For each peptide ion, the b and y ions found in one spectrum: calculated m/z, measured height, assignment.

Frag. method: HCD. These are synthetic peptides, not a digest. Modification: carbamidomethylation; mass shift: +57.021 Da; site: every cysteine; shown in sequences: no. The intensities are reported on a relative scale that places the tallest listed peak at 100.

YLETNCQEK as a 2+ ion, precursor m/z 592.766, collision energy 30
	147.1128 : 3 "y(1)"
	276.1554 : 2 "y(2)"
	277.1547 : 29 "b(2)"
	404.2140 : 3 "y(3)"
	406.1973 : 3 "b(3)"
	511.2346 : 2 "y(8)++"
	564.2446 : 7 "y(4)"
	678.2875 : 13 "y(5)"
	779.3352 : 41 "y(6)"
	908.3778 : 100 "y(7)"
	909.3771 : 30 "b(7)"
	1021.4619 : 18 "y(8)"

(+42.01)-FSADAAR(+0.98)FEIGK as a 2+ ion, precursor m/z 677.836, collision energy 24
	204.1343 : 100 "y(2)"
	277.1183 : 50 "b(2)"
	317.2183 : 47 "y(3)"
	348.1554 : 24 "b(3)"
	446.2609 : 33 "y(4)"
	463.1823 : 47 "b(4)"
	504.2614 : 9 "y(9)++"
	534.2195 : 86 "b(5)"
	583.2960 : 26 "y(11)++"
	593.3293 : 51 "y(5)"
	605.2566 : 48 "b(6)"
	750.4145 : 35 "y(6)"
	821.4516 : 74 "y(7)"
	892.4887 : 44 "y(8)"
	909.4101 : 8 "b(8)"
	1007.5156 : 88 "y(9)"
	1078.5527 : 14 "y(10)"
	1165.5848 : 12 "y(11)"

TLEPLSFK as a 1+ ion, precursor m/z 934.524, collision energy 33
	147.1128 : 7 "y(1)"
	215.1390 : 14 "b(2)"
	294.1812 : 13 "y(2)"
	344.1816 : 8 "b(3)"
	381.2133 : 36 "y(3)"
	441.2344 : 7 "b(4)"
	494.2973 : 6 "y(4)"
	554.3184 : 3 "b(5)"
	591.3501 : 100 "y(5)"
	641.3505 : 5 "b(6)"
	720.3926 : 12 "y(6)"
	788.4189 : 3 "b(7)"

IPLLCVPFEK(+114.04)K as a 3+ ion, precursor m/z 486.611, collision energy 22
	147.1128 : 1 "y(1)"
	211.1441 : 4 "b(2)"
	324.2282 : 4 "b(3)"
	381.7109 : 100 "y(5)++"
	389.2507 : 7 "y(2)"
	431.2451 : 2 "y(6)++"
	437.3122 : 4 "b(4)"
	511.2604 : 2 "y(7)++"
	518.2933 : 17 "y(3)"
	567.8024 : 2 "y(8)++"
	597.3429 : 53 "b(5)"
	624.3445 : 6 "y(9)++"
	665.3617 : 19 "y(4)"
	672.8708 : 33 "y(10)++"
	696.4113 : 43 "b(6)"
	762.4145 : 71 "y(5)"
	940.5325 : 1 "b(8)"

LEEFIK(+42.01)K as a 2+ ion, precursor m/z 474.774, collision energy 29
	147.1128 : 11 "y(1)"
	243.1339 : 72 "b(2)"
	289.1891 : 3 "y(4)++"
	317.2183 : 70 "y(2)"
	372.1765 : 11 "b(3)"
	430.3024 : 28 "y(3)"
	519.2449 : 4 "b(4)"
	577.3708 : 37 "y(4)"
	706.4134 : 100 "y(5)"
	835.4560 : 46 "y(6)"

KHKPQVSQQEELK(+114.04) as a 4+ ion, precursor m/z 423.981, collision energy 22
	187.6235 : 8 "y(2)++"
	261.1557 : 94 "y(1)"
	266.1612 : 5 "b(2)"
	311.8470 : 10 "b(8)+++"
	354.5332 : 7 "b(9)+++"
	359.7216 : 7 "b(6)++"
	374.2398 : 74 "y(2)"
	394.2561 : 2 "b(3)"
	397.5474 : 14 "b(10)+++"
	403.2376 : 13 "b(7)++"
	440.5616 : 4 "b(11)+++"
	467.2669 : 82 "b(8)++"
	503.2824 : 12 "y(3)"
	522.2741 : 6 "y(12)+++"
	531.2961 : 100 "b(9)++"
	595.8174 : 64 "b(10)++"
	632.3250 : 5 "y(4)"
	660.3387 : 53 "b(11)++"

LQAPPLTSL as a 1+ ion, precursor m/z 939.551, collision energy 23
	410.2398 : 2 "b(4)"
	530.3184 : 2 "y(5)"
	620.3766 : 11 "b(6)"
	627.3712 : 100 "y(6)"
	698.4083 : 33 "y(7)"
	721.4243 : 27 "b(7)"
	808.4564 : 8 "b(8)"

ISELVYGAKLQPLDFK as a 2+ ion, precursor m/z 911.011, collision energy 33
	147.1128 : 18 "y(1)"
	201.1234 : 17 "b(2)"
	294.1812 : 59 "y(2)"
	330.1660 : 100 "b(3)"
	409.2082 : 22 "y(3)"
	443.2500 : 43 "b(4)"
	522.2922 : 4 "y(4)"
	542.3184 : 12 "b(5)"
	558.8242 : 3 "y(10)++"
	619.3450 : 88 "y(5)"
	640.3559 : 16 "y(11)++"
	689.8901 : 9 "y(12)++"
	705.3818 : 2 "b(6)"
	746.4321 : 9 "y(13)++"
	747.4036 : 8 "y(6)"
	762.4033 : 1 "b(7)"
	810.9534 : 6 "y(14)++"
	833.4404 : 3 "b(8)"
	854.4694 : 11 "y(15)++"
	860.4876 : 17 "y(7)"
	961.5353 : 3 "b(9)"
	988.5826 : 15 "y(8)"
	1059.6198 : 11 "y(9)"
	1074.6194 : 9 "b(10)"
	1116.6411 : 48 "y(10)"
	1202.6780 : 15 "b(11)"
	1279.7045 : 62 "y(11)"
	1378.7729 : 20 "y(12)"
	1491.8569 : 4 "y(13)"
	1527.8417 : 7 "b(14)"
	1620.8995 : 1 "y(14)"
	1707.9316 : 1 "y(15)"